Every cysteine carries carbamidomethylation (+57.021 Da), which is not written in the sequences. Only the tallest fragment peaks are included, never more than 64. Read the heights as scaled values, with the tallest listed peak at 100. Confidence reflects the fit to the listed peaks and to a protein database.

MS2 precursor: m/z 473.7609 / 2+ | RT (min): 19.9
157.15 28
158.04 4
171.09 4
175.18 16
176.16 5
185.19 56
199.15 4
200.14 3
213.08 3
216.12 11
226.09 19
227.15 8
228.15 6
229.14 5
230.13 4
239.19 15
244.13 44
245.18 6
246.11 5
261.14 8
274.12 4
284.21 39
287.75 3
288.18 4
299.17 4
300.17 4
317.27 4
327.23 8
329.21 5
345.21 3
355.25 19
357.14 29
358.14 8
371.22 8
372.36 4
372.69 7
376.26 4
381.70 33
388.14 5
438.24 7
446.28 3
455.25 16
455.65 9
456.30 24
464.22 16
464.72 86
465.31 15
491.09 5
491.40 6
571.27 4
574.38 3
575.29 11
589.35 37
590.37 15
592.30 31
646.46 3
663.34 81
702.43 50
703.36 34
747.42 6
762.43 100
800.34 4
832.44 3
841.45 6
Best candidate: ALVATDTQK (99%)
Precursor mass error: -6.2 ppm | Matched intensity: 52% | Bond coverage: 6 of 8 | Source protein: Uricase (AB1Y20_015332, A0AB34K0E8) | Protein positions: 90-98 | Organism: Prymnesium parvum
Peak assignments: y3 = 376.26, y4 = 491.40, y5 = 592.30, y6 = 663.34, y7 = 762.43, y7^2+ = 381.70, b2 = 185.19, b3 = 284.21, b4 = 355.25, b5 = 456.30, b6 = 571.27, b8 = 800.34, y5-H2O = 574.38, y5-NH3 = 575.29, a2 = 157.15, a4 = 327.23, precursor-H2O^2+ = 464.72

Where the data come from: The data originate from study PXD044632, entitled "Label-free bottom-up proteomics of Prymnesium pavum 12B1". The sample comes from Prymnesium parvum. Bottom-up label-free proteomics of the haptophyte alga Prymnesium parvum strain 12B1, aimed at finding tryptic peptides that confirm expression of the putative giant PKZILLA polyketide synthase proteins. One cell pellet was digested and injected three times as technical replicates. The sample: strain: 12B1; material: lyophilized cell pellet; extract: tryptic peptides (urea/SDS lysate). Protein cleavage by trypsin. The measurements used Orbitrap Fusion as the mass spectrometer and CID for fragmentation. MS2 resolution: low (0.5 m/z tolerance).